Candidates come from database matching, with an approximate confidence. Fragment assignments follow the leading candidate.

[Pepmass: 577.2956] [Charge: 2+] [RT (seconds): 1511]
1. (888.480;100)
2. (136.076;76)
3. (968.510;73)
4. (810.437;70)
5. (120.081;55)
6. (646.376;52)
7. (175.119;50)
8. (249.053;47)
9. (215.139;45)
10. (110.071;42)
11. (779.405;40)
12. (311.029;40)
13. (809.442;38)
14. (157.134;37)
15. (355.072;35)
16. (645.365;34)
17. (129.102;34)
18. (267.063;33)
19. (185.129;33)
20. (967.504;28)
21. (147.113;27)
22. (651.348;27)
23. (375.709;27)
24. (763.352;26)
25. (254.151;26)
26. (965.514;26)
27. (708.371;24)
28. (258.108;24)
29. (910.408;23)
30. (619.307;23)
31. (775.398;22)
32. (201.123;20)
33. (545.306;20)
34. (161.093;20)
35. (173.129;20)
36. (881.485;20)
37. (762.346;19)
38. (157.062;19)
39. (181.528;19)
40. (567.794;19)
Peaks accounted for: 175.119: y_1 +R | 651.348: y_5 | 965.514: y_8 +SVQ | 779.405: b_7 | 258.108: b_3-H2O | 161.093: a_2 | 136.076: Imm-Y
Likeliest peptide: TSSVQYLAER (prob. 0.90)
PTMs: none
Matched intensity: 19%
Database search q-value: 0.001
Source protein: Midasin (Dmel\CG13185, A8DYB0)
Protein positions: 759-768
Organism: Drosophila melanogaster
Neutral mass: 1152.577 Da

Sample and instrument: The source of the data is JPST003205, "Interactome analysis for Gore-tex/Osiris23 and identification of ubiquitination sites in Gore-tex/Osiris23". Organism: Drosophila melanogaster. Sample conditions: strain: Schneider 2 (S2) cells; material: cultured cells; medium: Sf-900II serum-free medium. Protease for the digest: trypsin.